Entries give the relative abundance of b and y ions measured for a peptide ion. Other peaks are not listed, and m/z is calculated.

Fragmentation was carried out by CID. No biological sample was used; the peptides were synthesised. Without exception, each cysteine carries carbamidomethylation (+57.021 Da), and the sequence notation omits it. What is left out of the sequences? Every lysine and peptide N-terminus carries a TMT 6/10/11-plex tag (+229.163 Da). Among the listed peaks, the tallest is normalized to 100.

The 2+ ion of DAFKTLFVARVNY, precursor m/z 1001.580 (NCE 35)
345.197	8	b1
416.234	2	b2
551.294	1	y4
567.850	3	b6++
622.331	6	y5
641.384	7	b7++
690.918	6	b8++
720.432	5	y10++
721.399	6	y6
726.437	1	b9++
804.487	9	b10++
829.485	100	y12++
854.022	9	b11++
868.468	10	y7
911.043	23	b12++
920.561	47	b4
981.552	9	y8
1021.608	3	b5
1082.599	6	y9
1134.692	6	b6
1281.761	4	b7
1380.829	7	b8
1439.857	5	y10
1451.866	2	b9
1586.926	1	y11
1657.963	8	y12

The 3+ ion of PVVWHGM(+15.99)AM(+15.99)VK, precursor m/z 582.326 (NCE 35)
376.276	80	y1
424.753	60	b5++
453.263	80	b6++
475.344	60	y2
517.770	20	y7++
525.360	40	b3
526.781	80	b7++
562.300	100	b8++
622.380	40	y3
635.817	60	b9++
685.352	40	b10++
693.417	60	y4
711.439	60	b4
848.498	60	b5
897.474	20	y6

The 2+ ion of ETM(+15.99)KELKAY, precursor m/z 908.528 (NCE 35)
359.213	9	b1
460.260	8	b2
547.302	2	b5++
603.844	2	b6++
605.384	4	y6++
607.296	4	b3
610.376	25	y3
678.902	4	y7++
723.460	46	y4
729.426	43	y8++
782.473	95	b7++
817.991	100	b8++
852.503	14	y5
964.554	5	b4
1093.596	22	b5
1206.680	12	b6
1209.761	10	y6
1356.796	4	y7
1457.844	8	y8

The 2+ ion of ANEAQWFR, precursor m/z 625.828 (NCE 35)
175.119	1	y1
301.207	14	b1
318.666	2	y4++
322.187	5	y2
415.250	12	b2
475.728	1	y7++
508.267	11	y3
544.293	62	b3
615.330	22	b4
636.325	6	y4
707.362	68	y5
743.389	100	b5
836.405	10	y6
929.468	51	b6
950.448	34	y7
1076.536	36	b7

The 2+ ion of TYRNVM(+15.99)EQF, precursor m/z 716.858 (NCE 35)
294.145	5	y2
331.218	8	b1
382.716	6	b4++
423.187	6	y3
432.250	7	b5++
494.281	3	b2
505.768	11	b6++
551.753	23	y8++
570.223	60	y4
634.319	100	b8++
650.382	17	b3
669.291	10	y5
764.425	6	b4
783.334	2	y6
863.494	9	b5
939.435	3	y7
1010.529	10	b6
1102.499	5	y8
1139.572	12	b7

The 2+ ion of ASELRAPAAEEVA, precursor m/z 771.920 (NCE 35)
301.207	5	b1
388.239	4	b2
429.256	3	b6++
513.301	3	b8++
513.783	2	y10++
517.282	22	b3
518.246	5	y5
548.819	5	b9++
578.304	3	y11++
613.341	29	b10++
630.366	7	b4
677.862	100	b11++
686.336	5	y7
727.396	85	b12++
757.373	3	y8
786.467	7	b5
857.504	5	b6
913.474	3	y9
1025.594	2	b8
1026.558	25	y10
1096.631	3	b9
1155.600	3	y11
1225.674	4	b10
1242.632	8	y12
1354.716	5	b11

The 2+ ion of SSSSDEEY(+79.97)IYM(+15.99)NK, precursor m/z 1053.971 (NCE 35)
317.202	6	b1
376.276	20	y1
404.234	8	b2
490.319	14	y2
491.266	10	b3
578.298	11	b4
637.354	6	y3
693.325	100	b5
765.325	5	y9++
800.417	19	y4
808.841	3	y10++
822.368	25	b6
852.357	6	y11++
895.873	8	y12++
913.501	9	y5
951.410	17	b7
1156.531	9	y6
1194.440	20	b8
1285.574	3	y7
1307.524	26	b9
1414.616	5	y8
1470.588	11	b10
1529.643	4	y9
1616.675	5	y10
1617.623	8	b11
1703.707	7	y11
1731.666	6	b12
1790.739	4	y12

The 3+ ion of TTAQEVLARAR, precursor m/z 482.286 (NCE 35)
175.119	19	y1
201.632	1	y3++
237.151	2	y4++
246.156	6	y2
293.693	8	y5++
331.218	5	b1
343.227	100	y6++
402.257	4	y3
407.748	10	y7++
432.266	11	b2
471.778	10	y8++
503.303	27	b3
507.296	4	y9++
557.820	16	y10++
586.378	23	y5
600.351	36	b9++
631.361	19	b4
635.869	39	b10++
685.447	5	y6
760.404	57	b5
814.489	3	y7
859.472	11	b6

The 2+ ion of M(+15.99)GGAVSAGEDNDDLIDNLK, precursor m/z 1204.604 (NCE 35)
376.276	20	y1
603.403	100	y3
661.354	10	b5
718.430	30	y4
831.514	10	y5
944.598	70	y6
1059.625	70	y7
1120.514	40	b10
1174.652	40	y8
1288.695	70	y9
1349.584	20	b12
1403.722	20	y10
1464.611	30	b13
1589.786	20	y12
1660.823	20	y13
1690.779	10	b15
1747.855	30	y14
1805.806	40	b16